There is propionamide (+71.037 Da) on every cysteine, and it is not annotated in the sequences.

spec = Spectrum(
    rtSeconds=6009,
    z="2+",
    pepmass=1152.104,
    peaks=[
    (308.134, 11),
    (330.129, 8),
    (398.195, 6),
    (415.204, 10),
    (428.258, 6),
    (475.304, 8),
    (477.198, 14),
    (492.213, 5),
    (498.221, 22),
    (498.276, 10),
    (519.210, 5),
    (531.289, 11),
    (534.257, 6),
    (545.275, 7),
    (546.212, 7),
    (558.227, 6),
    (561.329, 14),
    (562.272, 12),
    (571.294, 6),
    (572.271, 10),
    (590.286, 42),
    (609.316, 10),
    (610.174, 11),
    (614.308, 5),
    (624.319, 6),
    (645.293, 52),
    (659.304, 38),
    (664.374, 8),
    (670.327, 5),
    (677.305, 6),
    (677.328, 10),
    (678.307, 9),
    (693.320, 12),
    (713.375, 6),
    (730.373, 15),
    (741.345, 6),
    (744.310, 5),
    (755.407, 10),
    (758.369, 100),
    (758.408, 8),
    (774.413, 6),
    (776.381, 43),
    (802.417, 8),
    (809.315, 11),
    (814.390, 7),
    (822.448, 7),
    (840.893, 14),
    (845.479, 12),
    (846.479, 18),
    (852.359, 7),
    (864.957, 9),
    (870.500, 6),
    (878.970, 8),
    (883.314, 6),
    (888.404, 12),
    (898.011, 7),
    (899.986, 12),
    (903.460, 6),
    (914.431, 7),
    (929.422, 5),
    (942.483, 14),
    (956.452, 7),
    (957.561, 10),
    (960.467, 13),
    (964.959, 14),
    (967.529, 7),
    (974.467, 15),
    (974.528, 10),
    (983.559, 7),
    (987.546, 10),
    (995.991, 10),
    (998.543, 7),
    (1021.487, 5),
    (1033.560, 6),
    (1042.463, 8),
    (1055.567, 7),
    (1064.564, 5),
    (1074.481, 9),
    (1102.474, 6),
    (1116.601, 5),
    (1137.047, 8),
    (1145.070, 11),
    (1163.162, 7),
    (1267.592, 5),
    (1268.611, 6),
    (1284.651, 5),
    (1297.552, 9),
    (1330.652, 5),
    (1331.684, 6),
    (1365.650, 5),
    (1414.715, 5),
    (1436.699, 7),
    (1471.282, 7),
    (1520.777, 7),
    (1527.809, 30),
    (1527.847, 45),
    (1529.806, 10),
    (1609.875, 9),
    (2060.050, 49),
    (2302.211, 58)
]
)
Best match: DDVFLSVPCILGQNGISDLVK
Est. probability: 90%
Elemental formula: C102H167N25O33S; Calculated monoisotopic mass: 2302.1879 Da; Matched intensity: 29%; Bond coverage: 8 of 20; Measured neutral mass: 2302.193 Da
Peak annotations: 561.33 [y5], 845.48 [y8], 1527.81 [y14], 987.55 [y18++], 330.13 [b3], 477.20 [b4], 590.29 [b5], 677.31 [b6], 776.38 [b7], 1330.65 [b12], 755.41 [y14-H2O++], 1609.88 [y15-NH3], 572.27 [b5-H2O], 659.30 [b6-H2O], 758.37 [b7-H2O], 498.28 [int PCIL]

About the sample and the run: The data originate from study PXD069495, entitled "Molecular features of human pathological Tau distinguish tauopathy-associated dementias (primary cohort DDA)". Sample organism: Homo sapiens. Experimental condition: material: cerebral cortex; clinical group: Alzheimer disease; extract: sarkosyl-insoluble fraction. The peptides result from digestion with trypsin. The instrument used was timsTOF Pro.